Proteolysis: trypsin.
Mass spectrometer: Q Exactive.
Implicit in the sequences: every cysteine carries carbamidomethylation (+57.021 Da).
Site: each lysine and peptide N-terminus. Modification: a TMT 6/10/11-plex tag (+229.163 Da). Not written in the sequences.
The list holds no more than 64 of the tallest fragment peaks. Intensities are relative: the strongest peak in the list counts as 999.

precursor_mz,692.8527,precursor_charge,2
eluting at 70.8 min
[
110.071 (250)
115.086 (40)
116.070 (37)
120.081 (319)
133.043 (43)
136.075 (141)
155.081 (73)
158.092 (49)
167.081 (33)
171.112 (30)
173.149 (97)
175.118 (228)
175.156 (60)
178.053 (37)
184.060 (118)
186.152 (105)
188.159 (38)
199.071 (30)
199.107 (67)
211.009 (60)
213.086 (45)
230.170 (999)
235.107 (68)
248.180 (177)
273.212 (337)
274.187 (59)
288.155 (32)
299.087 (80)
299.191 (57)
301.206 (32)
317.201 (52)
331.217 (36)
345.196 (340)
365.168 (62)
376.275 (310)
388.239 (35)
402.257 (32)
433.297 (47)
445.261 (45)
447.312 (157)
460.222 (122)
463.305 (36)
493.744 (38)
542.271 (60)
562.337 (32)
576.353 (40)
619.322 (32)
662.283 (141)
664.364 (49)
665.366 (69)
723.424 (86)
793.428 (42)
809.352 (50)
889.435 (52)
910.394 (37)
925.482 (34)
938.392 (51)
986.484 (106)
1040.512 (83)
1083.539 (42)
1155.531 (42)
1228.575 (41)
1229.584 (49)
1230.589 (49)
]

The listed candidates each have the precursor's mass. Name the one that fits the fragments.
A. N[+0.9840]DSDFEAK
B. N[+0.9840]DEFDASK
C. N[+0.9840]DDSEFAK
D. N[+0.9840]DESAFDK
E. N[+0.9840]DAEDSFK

A

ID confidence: secure
Annotated peaks:
immonium F 120.08
whole tag 230.17
a1 317.20
b1 345.20
y1 376.28
y2 447.31
b2 460.22
y3 576.35
b4 662.28
y4 723.42
b5 809.35
a6 910.39
y6 925.48
b6 938.39
y7 1040.51